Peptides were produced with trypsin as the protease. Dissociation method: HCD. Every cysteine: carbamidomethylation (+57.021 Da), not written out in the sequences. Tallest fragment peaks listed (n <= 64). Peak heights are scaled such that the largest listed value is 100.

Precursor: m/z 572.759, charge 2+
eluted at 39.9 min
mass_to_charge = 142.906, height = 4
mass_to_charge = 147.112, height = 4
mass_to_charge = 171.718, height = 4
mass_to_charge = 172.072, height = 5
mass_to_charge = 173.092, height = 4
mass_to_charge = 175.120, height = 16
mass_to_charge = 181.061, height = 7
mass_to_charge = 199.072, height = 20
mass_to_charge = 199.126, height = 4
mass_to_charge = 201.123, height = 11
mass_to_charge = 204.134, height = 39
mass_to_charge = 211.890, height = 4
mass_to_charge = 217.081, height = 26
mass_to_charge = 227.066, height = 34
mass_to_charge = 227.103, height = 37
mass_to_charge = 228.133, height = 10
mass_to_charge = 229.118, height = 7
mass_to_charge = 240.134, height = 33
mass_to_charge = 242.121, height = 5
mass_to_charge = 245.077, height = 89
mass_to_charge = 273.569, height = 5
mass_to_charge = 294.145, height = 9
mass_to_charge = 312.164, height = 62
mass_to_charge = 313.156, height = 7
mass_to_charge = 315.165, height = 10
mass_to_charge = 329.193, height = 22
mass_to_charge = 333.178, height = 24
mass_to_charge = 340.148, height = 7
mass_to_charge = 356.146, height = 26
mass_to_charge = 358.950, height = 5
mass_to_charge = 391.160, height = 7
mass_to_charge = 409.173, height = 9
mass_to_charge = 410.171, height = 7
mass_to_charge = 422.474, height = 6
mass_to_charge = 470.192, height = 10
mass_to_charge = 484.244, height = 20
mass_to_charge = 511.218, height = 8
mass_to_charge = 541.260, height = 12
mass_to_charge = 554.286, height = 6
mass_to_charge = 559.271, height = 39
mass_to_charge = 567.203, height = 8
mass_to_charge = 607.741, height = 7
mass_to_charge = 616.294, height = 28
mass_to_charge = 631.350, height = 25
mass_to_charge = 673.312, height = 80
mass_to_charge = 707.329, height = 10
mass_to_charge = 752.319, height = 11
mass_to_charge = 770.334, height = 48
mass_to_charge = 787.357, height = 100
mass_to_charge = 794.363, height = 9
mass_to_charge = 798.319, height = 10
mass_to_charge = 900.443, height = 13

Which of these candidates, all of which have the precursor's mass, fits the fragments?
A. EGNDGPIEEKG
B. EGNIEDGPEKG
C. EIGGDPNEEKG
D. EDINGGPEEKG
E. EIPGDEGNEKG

Answer D: EDINGGPEEKG. The number of matched b and y ions is 2 for A, 2 for B, 3 for C, 8 for D and 2 for E.

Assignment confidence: 0.99
Peak labels: {"204.134": "y2", "333.178": "y3", "559.271": "y5", "616.294": "y6", "673.312": "y7", "787.357": "y8", "900.443": "y9", "245.077": "b2", "315.165": "y3-H2O", "541.260": "y5-H2O", "770.334": "y8-NH3", "227.066": "b2-H2O", "340.148": "b3-H2O", "511.218": "b5-H2O", "217.081": "a2", "172.072": "internal NG", "201.123": "internal DI-CO", "227.103": "internal PE", "228.133": "internal IN", "229.118": "internal DI", "356.146": "internal PEE"}